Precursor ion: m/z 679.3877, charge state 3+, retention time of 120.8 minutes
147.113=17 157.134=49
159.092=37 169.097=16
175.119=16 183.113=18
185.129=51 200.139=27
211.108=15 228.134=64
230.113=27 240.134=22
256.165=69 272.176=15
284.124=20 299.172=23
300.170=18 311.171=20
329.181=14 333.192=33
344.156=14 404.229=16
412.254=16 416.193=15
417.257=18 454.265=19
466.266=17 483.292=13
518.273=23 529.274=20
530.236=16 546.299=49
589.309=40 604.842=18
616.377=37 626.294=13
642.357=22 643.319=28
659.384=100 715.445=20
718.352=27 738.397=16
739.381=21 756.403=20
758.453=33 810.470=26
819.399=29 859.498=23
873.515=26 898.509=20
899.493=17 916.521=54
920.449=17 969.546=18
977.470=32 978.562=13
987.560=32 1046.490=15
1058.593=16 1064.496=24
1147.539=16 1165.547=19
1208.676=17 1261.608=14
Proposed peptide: ALAINLVDPAAAGTVIEK[+43.0058]AR
Conf.: 90%
PTMs: carbamylation on K18; Chemical formula: C89H154N26O28; Share of listed intensity explained: 59%; Bond coverage: 13 of 19; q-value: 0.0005; Measured neutral mass: 2035.141 Da; Order taken from the database: A1-L2, I4-N5, L6-D8, P9-A10, K18-A19
Peak identities: a2 at 157.134, int PA at 169.097, y1 at 175.119, b2 at 185.129, int IN-CO at 200.139, int IN at 228.134, int AGT at 230.113, int PAA at 240.134, b3 at 256.165, int DPA at 284.124, int AIN at 299.172, int PAAA at 311.171, int AGTV at 329.181, int LAIN at 412.254, y3 at 417.257, b5-NH3 at 466.266, b5 at 483.292, y4-NH3 at 529.274, y4 at 546.299, y12-H2O^2+ at 604.842, y5-NH3 at 642.357, y5 at 659.384, y6 at 758.453, b8 at 810.470, y7 at 859.498, y8-H2O at 898.509, y8-NH3 at 899.493, y8 at 916.521, y9-H2O at 969.546, b10 at 978.562, y9 at 987.560, y10 at 1058.593, y12-H2O at 1208.676

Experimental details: Proteins were cut into peptides with trypsin. Fragmentation was carried out by HCD, with Q Exactive HF as the instrument.